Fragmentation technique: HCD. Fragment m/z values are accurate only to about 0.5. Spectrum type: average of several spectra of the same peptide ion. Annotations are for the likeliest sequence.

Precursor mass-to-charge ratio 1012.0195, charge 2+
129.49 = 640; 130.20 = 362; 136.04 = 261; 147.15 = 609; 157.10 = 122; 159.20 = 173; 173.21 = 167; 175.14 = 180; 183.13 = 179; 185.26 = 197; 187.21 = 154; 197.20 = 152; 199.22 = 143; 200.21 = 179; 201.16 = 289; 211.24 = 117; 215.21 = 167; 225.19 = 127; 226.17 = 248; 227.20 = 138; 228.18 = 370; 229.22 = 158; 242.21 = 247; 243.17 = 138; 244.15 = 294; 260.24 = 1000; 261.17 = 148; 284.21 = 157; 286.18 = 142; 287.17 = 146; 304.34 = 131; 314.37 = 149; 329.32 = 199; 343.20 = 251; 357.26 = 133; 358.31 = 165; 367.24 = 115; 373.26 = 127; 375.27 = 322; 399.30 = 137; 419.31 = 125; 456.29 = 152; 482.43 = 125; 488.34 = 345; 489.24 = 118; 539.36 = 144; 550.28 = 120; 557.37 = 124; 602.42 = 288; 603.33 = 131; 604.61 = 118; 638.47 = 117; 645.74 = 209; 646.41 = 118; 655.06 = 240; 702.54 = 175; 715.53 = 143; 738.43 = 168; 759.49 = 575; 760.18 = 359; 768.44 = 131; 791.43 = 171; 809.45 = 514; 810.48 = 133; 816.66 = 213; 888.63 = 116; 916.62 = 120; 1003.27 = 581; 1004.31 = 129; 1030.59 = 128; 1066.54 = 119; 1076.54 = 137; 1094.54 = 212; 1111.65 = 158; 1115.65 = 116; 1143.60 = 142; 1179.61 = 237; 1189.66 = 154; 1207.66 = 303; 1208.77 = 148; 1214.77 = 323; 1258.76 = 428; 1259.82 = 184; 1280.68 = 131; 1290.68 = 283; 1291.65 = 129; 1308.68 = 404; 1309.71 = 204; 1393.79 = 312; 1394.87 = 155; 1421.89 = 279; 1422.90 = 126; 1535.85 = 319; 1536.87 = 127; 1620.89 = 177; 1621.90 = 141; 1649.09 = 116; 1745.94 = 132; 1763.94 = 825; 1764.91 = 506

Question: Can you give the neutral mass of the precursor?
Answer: 2022.024 Da, i.e. (m/z − 1.00728) × 2.

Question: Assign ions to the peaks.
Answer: 147.15 y1; 260.24 y2; 375.27 y3; 488.34 y4; 602.42 y5; 715.53 y6; 816.66 y7; 1214.77 y11; 759.49 y13 2+; 244.15 b2; 809.45 b6; 482.43 b8 2+; 1094.54 b9; 1207.66 b10; 1308.68 b11; 655.06 b11 2+; 1421.89 b12; 1535.85 b13; 1763.94 b15; 130.20 y1-NH3; 242.21 y2-H2O; 357.26 y3-H2O; 358.31 y3-NH3; 226.17 b2-H2O; 373.26 b3-H2O; 791.43 b6-H2O; 1076.54 b9-H2O; 1189.66 b10-H2O; 1290.68 b11-H2O; 1745.94 b15-H2O; 1066.54 a9; 1179.61 a10; 1280.68 a11; 1620.89 a14; 1003.27 p-H2O 2+; 603.33 y5 isotope; 810.48 b6 isotope; 1208.77 b10 isotope; 1309.71 b11 isotope; 1422.90 b12 isotope; 1536.87 b13 isotope; 1764.91 b15 isotope

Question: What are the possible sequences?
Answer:
  ENFDFRPGMITINLDLK (near certain, 99%)

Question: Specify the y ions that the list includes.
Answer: y1, y2, y3, y4, y5, y6, y7, y11 and y13.

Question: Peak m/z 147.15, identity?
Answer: m/z 147.15 is identified as y1, representing the last residue (K), charge 1+.

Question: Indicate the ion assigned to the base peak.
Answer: The peak at m/z 260.24 is assigned to y2, which represents the last 2 residues (LK), charge 1+.

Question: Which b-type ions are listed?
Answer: b2, b6, b8, b9, b10, b11, b12, b13 and b15.